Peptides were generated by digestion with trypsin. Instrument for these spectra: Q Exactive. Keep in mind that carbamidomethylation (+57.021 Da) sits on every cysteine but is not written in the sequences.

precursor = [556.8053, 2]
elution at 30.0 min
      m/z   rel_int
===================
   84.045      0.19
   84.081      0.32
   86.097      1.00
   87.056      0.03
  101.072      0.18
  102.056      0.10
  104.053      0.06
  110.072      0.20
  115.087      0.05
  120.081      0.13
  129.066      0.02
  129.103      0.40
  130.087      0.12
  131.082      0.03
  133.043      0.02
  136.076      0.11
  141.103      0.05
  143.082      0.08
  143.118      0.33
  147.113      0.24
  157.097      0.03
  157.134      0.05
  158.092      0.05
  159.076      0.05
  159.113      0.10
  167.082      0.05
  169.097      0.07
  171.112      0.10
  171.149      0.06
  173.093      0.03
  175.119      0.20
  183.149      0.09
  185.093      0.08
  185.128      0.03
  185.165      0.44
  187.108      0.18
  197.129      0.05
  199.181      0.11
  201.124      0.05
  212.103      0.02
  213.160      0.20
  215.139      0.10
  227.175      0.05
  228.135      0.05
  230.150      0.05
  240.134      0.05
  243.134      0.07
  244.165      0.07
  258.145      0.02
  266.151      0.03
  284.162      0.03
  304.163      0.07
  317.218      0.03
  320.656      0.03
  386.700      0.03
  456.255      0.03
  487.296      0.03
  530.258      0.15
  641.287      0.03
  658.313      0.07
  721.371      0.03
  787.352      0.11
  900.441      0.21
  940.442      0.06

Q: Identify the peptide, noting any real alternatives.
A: VILEQPEER (confidence 90%)

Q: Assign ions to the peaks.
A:
  175.119 y(1)
  304.163 y(2)
  530.258 y(4)
  658.313 y(5)
  787.352 y(6)
  900.441 y(7)
  213.160 b(2)
  158.092 y(1)-NH3
  641.287 y(5)-NH3
  320.656 y(5)-H2O^2+
  185.165 a(2)
  84.045 Imm-E-H2O
  86.097 Imm-L/I
  101.072 Imm-Q
  102.056 Imm-E

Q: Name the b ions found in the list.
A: b2.

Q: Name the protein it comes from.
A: Nucleotide-diphospho-sugar transferase domain-containing protein (PANT1444_LOCUS14039, A0A7S0HRR0), residues 340 to 348; the same sequence is also encoded elsewhere (other genes: 1).

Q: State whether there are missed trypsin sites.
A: No missed cleavages.